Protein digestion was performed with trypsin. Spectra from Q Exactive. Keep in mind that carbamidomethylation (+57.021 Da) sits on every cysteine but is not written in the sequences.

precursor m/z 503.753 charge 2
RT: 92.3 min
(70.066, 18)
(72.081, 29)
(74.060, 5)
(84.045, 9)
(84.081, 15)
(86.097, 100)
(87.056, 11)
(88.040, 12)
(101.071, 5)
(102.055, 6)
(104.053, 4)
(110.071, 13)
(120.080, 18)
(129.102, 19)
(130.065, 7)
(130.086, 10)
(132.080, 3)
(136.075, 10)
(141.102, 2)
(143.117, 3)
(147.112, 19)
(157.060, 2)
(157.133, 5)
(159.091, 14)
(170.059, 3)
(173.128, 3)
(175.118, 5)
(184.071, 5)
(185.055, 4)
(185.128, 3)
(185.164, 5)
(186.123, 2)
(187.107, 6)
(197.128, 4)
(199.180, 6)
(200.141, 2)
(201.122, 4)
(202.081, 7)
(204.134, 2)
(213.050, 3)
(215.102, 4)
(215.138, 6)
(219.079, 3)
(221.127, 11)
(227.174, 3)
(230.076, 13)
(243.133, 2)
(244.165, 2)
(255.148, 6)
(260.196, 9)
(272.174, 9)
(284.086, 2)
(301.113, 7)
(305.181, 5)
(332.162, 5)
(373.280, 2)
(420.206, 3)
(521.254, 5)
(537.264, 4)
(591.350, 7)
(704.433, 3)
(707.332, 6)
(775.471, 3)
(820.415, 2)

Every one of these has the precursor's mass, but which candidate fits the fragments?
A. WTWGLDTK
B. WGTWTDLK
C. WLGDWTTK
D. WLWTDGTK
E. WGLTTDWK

Selected: D, WLWTDGTK. Ion types: b and y; matched: 2 for A, 3 for B, 3 for C, 6 for D and 2 for E.

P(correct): 0.98
Interpreted peaks: [(74.060, "imm T"), (84.081, "imm K-NH3"), (86.097, "imm L/I"), (88.040, "imm D"), (129.102, "y1-H2O"), (130.086, "y1-NH3"), (147.112, "y1"), (159.091, "imm W"), (272.174, "a2"), (305.181, "y3"), (420.206, "y4"), (521.254, "y5"), (707.332, "y6"), (820.415, "y7")]
Likely also present: NDALSMIIK [z=2] - b2 230.076, y2 260.196, b3 301.113, y3 373.280, y5 591.350, y6 704.433, y7 775.471